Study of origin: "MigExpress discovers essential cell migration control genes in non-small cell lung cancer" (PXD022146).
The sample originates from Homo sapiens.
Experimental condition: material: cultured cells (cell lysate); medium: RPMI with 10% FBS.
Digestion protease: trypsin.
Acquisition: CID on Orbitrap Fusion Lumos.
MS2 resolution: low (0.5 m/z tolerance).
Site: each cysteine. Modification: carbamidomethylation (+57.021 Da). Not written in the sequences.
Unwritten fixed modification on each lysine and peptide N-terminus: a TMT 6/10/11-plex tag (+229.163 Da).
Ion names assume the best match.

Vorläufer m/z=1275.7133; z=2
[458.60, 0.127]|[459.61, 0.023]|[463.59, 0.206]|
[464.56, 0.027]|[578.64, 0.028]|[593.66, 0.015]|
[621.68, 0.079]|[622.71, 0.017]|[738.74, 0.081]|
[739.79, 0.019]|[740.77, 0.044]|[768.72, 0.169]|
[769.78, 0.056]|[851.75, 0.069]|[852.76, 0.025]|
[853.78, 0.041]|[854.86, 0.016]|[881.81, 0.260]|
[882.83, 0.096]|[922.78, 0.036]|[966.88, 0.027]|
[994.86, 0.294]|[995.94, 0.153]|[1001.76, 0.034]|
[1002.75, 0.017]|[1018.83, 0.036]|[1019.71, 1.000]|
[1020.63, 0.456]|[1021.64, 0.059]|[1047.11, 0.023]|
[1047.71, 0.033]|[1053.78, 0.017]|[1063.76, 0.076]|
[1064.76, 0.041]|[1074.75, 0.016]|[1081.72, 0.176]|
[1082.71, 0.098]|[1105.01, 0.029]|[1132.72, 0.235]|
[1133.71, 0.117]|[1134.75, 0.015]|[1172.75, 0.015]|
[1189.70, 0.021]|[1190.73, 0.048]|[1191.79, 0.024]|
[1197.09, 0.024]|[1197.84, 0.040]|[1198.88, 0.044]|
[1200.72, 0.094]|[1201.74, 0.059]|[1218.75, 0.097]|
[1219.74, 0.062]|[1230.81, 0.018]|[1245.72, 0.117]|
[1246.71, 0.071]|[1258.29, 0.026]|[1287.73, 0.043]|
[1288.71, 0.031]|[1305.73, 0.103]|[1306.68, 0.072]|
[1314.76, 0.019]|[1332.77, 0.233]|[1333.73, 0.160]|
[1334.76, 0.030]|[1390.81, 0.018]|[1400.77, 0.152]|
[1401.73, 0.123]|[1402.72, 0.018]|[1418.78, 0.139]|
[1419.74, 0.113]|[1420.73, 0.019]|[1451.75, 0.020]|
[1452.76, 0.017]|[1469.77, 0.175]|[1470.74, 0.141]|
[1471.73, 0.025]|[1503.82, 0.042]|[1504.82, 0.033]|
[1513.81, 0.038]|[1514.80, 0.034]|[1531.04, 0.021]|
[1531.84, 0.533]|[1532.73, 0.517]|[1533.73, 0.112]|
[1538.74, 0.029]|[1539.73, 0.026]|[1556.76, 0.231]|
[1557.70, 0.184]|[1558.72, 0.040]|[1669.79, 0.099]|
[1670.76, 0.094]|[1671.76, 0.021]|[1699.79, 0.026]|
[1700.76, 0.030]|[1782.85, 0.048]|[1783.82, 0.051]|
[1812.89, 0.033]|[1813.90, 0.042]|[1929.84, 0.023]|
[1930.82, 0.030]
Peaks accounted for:
463.59  y2
738.74  y4
851.75  y5
922.78  y6
1019.71  y7
1132.72  y8
1245.72  y9
1332.77  y10
1469.77  y11
1556.76  y12
1669.79  y13
458.60  b2
768.72  b4
881.81  b5
994.86  b6
1081.72  b7
1218.75  b8
1305.73  b9
1418.78  b10
1531.84  b11
1001.76  y7-H2O
1063.76  b7-H2O
1200.72  b8-H2O
1287.73  b9-H2O
1400.77  b10-H2O
1190.73  a8
459.61  b2 13C
464.56  y2 13C
739.79  y4 13C
769.78  b4 13C
852.76  y5 13C
882.83  b5 13C
995.94  b6 13C
1020.63  y7 13C
1064.76  b7-H2O 13C
1082.71  b7 13C
1133.71  y8 13C
1201.74  b8-H2O 13C
1219.74  b8 13C
1246.71  y9 13C
1288.71  b9-H2O 13C
1306.68  b9 13C
1333.73  y10 13C
1401.73  b10-H2O 13C
1419.74  b10 13C
1470.74  y11 13C
1532.73  b11 13C
1557.70  y12 13C
1670.76  y13 13C
Candidate sequences:
#1 LDYFLLSHSLLPALCDSK, probability 0.99
Chemical formula: C112[13C]8H190N24[15N]2O32S | Explained intensity: 83% | Bonds covered: 13 of 17 | Precursor neutral mass: 2549.412 Da